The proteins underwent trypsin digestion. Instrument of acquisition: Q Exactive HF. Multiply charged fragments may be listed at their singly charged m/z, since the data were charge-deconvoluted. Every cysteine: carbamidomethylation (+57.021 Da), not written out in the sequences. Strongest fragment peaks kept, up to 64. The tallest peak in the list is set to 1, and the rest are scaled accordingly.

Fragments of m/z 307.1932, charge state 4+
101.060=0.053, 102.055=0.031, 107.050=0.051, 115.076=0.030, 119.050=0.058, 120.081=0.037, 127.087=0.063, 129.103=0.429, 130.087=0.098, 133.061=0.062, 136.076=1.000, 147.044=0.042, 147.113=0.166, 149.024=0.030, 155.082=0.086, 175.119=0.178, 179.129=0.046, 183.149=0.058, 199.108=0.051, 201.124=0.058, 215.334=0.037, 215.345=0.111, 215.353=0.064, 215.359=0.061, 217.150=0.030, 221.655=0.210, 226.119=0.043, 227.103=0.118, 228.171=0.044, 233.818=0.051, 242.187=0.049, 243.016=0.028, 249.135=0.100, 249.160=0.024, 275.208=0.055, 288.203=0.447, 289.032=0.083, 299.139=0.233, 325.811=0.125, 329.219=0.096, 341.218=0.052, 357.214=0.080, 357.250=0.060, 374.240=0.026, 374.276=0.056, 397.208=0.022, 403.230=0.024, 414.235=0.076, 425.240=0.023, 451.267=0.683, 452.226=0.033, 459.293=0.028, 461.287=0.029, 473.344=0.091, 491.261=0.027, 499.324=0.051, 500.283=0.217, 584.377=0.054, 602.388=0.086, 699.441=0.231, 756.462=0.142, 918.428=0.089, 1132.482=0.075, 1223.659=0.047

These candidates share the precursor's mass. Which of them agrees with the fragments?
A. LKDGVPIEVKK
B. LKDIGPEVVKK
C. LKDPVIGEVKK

Option B. The matched b and y ions number 6 for A, 10 for B and 5 for C.

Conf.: secure
Labelled peaks: 102.055 (immonium E) | 129.103 (y1-H2O) | 130.087 (y1-NH3) | 147.113 (y1) | 179.129 (y3-NH3^2+) | 233.818 (y6^3+) | 242.187 (b2) | 275.208 (y2) | 329.219 (a3) | 341.218 (y6-H2O^2+) | 357.214 (b3) | 357.250 (y3-NH3) | 374.276 (y3) | 397.208 (int IGPE) | 414.235 (int KDIG) | 425.240 (int PEVV) | 473.344 (y4) | 584.377 (y5-H2O) | 602.388 (y5) | 699.441 (y6) | 756.462 (y7)